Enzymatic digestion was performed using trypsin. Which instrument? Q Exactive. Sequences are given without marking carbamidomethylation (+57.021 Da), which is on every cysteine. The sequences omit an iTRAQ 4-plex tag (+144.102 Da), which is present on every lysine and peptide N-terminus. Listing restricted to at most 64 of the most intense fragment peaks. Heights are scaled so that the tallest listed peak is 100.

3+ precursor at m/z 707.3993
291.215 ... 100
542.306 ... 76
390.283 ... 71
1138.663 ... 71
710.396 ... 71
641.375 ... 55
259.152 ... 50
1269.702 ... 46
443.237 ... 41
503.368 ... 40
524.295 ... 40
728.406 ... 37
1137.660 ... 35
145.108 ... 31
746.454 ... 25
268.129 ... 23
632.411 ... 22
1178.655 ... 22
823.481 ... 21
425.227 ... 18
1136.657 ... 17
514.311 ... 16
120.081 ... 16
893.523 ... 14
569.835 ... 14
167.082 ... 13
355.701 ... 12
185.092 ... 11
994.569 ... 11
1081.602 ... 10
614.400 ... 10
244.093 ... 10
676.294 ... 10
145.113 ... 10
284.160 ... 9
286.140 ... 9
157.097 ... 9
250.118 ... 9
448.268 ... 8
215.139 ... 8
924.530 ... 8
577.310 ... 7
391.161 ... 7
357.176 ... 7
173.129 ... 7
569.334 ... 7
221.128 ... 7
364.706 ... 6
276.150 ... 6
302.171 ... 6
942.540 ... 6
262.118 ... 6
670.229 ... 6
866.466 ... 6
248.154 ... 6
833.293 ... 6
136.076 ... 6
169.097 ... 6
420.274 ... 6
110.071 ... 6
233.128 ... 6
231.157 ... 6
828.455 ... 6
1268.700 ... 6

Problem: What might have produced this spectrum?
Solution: NPSVVSLTPSTFNELVK
Confidence: 99%

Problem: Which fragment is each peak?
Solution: y1 291.215, y2 390.283, y3 503.368, y4 632.411, y5 746.454, y6 893.523, y7 994.569, y8 1081.602, y9 1178.655, b1 259.152, b3 443.237, b4 542.306, b5 641.375, b6 728.406, b8 942.540, y4-H2O 614.400, b3-H2O 425.227, b4-H2O 524.295, b6-H2O 710.396, b7-H2O 823.481, b8-H2O 924.530, a1 231.157, a4 514.311, int(PS-CO) 157.097, int(PS-H2O) 167.082, int(PS) 185.092, int(LT) 215.139, int(NE) 244.093, int(FN) 262.118, int(TPS-H2O) 268.129, int(PSV) 284.160, int(TPS) 286.140, int(SLT) 302.171, int(NEL) 357.176, int(FNE) 391.161, int(PSTFNE) 676.294, imm F 120.081, cleaved tag 145.108

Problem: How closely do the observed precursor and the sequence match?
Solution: The computed m/z is 707.3996; the error is therefore -0.4 ppm.